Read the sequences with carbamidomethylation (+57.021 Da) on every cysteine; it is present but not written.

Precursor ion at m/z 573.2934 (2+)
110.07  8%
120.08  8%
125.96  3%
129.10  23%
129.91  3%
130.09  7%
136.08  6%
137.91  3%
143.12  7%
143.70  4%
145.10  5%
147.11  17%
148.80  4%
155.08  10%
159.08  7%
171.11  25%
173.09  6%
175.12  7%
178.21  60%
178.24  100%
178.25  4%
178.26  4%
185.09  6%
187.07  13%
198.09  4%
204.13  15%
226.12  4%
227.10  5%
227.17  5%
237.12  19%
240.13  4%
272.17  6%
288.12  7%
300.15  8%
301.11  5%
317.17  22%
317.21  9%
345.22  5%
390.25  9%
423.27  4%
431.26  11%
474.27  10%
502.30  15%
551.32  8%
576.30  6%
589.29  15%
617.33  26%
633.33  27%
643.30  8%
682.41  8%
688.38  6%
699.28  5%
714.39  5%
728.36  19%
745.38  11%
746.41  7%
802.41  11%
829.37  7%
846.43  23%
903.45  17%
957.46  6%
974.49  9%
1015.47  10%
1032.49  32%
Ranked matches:
1. IGETQDANLGK [very strong]
Modifications: none
Elemental formula: C47H80N14O19
Calculated monoisotopic mass: 1144.5724 Da
Precursor error: -0.1 ppm
Explained intensity: 37%
Bond coverage: 10 of 10
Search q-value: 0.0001
Peak assignments: 129.10 -> y1-H2O, 130.09 -> y1-NH3, 143.12 -> a2, 147.11 -> y1, 171.11 -> b2, 204.13 -> y2, 288.12 -> GET internal, 300.15 -> b3, 301.11 -> DAN internal, 317.21 -> y3, 431.26 -> y4, 502.30 -> y5, 617.33 -> y6, 728.36 -> y7-NH3, 745.38 -> y7, 829.37 -> b8, 846.43 -> y8, 957.46 -> y9-H2O, 1015.47 -> y10-NH3, 1032.49 -> y10

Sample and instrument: The biological source of the sample is Arabidopsis thaliana. Recorded for this sample: strain: Col-0; method: IP-MS, 140 min gradient, Orbitrap. The peptides result from digestion with trypsin. Peptide fragmentation: HCD.